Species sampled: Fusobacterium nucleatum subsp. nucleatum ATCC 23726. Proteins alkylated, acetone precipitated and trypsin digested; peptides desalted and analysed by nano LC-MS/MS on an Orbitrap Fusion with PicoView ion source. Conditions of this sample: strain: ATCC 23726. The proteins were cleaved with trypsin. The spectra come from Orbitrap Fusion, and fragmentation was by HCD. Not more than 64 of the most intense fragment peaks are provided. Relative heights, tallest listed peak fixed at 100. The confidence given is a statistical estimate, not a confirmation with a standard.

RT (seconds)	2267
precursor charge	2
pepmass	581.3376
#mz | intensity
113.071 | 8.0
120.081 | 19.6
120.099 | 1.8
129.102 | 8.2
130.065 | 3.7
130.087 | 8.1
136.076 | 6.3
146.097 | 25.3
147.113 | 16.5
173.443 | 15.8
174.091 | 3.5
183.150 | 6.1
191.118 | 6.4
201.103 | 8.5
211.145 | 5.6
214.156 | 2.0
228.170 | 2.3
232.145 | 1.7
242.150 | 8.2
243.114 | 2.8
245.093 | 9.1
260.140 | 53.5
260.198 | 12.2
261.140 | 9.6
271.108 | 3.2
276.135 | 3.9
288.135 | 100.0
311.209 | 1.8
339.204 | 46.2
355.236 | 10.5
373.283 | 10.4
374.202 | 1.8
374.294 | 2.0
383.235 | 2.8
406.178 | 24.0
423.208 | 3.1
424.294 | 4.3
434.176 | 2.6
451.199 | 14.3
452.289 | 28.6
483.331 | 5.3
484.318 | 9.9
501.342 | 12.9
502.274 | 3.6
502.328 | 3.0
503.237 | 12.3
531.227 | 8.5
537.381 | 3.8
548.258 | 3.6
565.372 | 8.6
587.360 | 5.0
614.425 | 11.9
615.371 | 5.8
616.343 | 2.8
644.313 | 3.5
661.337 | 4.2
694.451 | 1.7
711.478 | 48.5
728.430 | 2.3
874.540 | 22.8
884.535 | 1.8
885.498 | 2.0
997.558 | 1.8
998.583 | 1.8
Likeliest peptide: [Delta:H(2)C(2)]-FNYPIQLLK (confidence 0.85)
Modifications: an acetaldehyde adduct on the N-terminus; Theoretical neutral mass: 1160.6594 Da; Mass error: +1.1 ppm; Intensity explained: 78%; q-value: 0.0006; Observed mass: 1160.661 Da
Matched peaks: 288.135 -> b(2); 260.140 -> a(2); 711.478 -> y(6); 339.204 -> internal PIQ; 452.289 -> internal PIQL; 146.097 -> a(1); 874.540 -> y(7); 120.081 -> imm. F; 147.113 -> y(1); 451.199 -> b(3); 501.342 -> y(4); 260.198 -> y(2); 614.425 -> y(5); 355.236 -> internal IQL; 373.283 -> y(3); 484.318 -> y(4)-NH3; 565.372 -> internal PIQLL; 531.227 -> b(4)-NH3; 129.102 -> y(1)-H2O; 242.150 -> internal IQ; 130.087 -> y(1)-NH3; 136.076 -> imm. Y; 183.150 -> internal PI-CO; 211.145 -> internal PI; 483.331 -> y(4)-H2O; 661.337 -> b(5); 548.258 -> b(4); 644.313 -> b(5)-NH3; 174.091 -> b(1); 271.108 -> b(2)-NH3; 423.208 -> a(3); 434.176 -> b(3)-NH3; 214.156 -> internal IQ-CO; 997.558 -> b(8)-H2O; 694.451 -> y(6)-NH3